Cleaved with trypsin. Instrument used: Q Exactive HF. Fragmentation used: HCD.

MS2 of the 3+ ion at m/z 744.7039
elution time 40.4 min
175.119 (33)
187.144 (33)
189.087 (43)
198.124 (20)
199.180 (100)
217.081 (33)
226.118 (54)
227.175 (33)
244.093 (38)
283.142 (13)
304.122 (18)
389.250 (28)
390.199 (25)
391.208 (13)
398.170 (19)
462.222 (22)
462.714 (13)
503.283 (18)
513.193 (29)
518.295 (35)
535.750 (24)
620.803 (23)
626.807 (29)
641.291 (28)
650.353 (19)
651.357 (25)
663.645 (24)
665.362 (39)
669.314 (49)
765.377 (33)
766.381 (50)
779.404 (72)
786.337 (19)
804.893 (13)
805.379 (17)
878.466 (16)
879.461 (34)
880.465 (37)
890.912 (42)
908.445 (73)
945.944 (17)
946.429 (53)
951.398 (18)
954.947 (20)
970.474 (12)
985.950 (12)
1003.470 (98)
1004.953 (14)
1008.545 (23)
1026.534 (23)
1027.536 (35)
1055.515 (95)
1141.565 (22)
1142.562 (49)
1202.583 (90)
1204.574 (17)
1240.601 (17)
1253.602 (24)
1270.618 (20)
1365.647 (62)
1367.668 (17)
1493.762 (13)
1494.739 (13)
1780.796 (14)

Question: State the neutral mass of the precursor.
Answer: 2231.090 Da [(m/z − 1.00728) × 3].

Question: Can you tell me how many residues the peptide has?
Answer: 18 residues in total.

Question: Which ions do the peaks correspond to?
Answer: y1+ +R at 175.119, y3+ +TL at 389.250, y4+ +E at 518.295, y5+ +F at 665.362, y6+ +N at 779.404, y7+ +E at 908.445, y8+ +F at 1055.515, y9+ +F at 1202.583, y10+ +Y at 1365.647, y12++ +DK at 804.893, y14++ +GD at 890.912, y15++ +Q at 954.947, y16++ +P at 1003.470, y16+++ at 669.314, b2+ +II at 227.175, y15-H2O++ at 945.944, y15-NH3++ at 946.429, a2+ at 199.180, internal PQ-CO at 198.124, internal PQ at 226.118, internal EN at 244.093, internal PQG at 283.142, internal PQGD at 398.170, internal PQGDD at 513.193, internal PQGDDK at 641.291

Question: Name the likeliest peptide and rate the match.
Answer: IIPQGDDKYFFENFETLR
Probability correct: 0.99